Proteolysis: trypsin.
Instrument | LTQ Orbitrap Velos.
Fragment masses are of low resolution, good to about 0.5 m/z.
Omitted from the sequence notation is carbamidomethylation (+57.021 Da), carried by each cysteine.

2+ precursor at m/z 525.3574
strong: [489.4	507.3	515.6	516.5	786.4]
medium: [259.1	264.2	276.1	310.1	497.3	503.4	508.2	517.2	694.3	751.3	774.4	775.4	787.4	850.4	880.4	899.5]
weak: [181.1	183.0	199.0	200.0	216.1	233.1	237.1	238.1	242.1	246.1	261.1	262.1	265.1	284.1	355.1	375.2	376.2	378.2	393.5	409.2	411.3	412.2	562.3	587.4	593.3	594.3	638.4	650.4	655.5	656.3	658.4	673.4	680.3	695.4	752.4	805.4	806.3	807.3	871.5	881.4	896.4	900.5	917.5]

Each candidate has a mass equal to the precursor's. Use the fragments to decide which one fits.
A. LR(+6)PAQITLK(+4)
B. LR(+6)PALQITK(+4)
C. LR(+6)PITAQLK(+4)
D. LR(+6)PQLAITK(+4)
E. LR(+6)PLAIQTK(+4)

C - LR(+6)PITAQLK(+4).

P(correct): 98%
Peak labels: 246.1 [y2-H2O], 259.1 [b2-NH3], 264.2 [y2], 276.1 [b2], 355.1 [b3-H2O], 375.2 [y3-NH3], 516.5 [prec-H2O²⁺], 587.4 [b5], 658.4 [b6], 774.4 [y7], 775.4 [y7 isotope], 786.4 [b7], 787.4 [b7 isotope], 871.5 [a8], 899.5 [b8], 900.5 [b8 isotope]